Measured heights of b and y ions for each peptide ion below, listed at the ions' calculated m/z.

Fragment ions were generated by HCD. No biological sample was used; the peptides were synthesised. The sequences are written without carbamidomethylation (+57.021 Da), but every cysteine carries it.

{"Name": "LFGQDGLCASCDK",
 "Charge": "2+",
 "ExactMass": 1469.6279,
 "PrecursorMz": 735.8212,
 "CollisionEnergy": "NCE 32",
 "peak_list": [[147.113,9,"y1"],[261.160,53,"b2"],[262.140,15,"y2"],[318.181,14,"b3"],[370.639,2,"y6^2"],[422.170,27,"y3"],[446.240,3,"b4"],[509.202,56,"y4"],[513.205,1,"y9^2"],[561.267,5,"b5"],[577.234,3,"y10^2"],[580.240,50,"y5"],[605.745,4,"y11^2"],[618.288,3,"b6"],[679.279,8,"y12^2"],[731.372,1,"b7"],[740.270,87,"y6"],[853.354,18,"y7"],[910.376,76,"y8"],[1025.403,80,"y9"],[1153.461,7,"y10"],[1210.483,100,"y11"],[1357.551,9,"y12"]]}

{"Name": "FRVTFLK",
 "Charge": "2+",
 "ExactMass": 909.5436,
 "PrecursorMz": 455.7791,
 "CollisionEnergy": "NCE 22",
 "peak_list": [[147.113,47,"y1"],[260.197,12,"y2"],[304.177,1,"b2"],[382.726,2,"b6^2"],[407.265,1,"y3"],[504.293,4,"b4"],[607.381,5,"y5"],[651.361,43,"b5"],[764.445,100,"b6"]]}

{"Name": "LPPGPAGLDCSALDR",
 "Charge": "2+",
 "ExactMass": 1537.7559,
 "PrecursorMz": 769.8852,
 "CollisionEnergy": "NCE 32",
 "peak_list": [[175.119,9,"y1"],[211.144,10,"b2"],[290.146,1,"y2"],[308.197,1,"b3"],[365.218,2,"b4"],[474.267,1,"y4"],[475.224,1,"y8^2"],[561.299,1,"y5"],[587.780,7,"y11^2"],[616.290,5,"y12^2"],[664.817,25,"y13^2"],[713.343,100,"y14^2"],[721.330,7,"y6"],[836.357,3,"y7"],[949.441,2,"y8"],[1006.462,6,"y9"],[1077.499,2,"y10"],[1174.552,6,"y11"],[1231.574,8,"y12"],[1328.626,46,"y13"]]}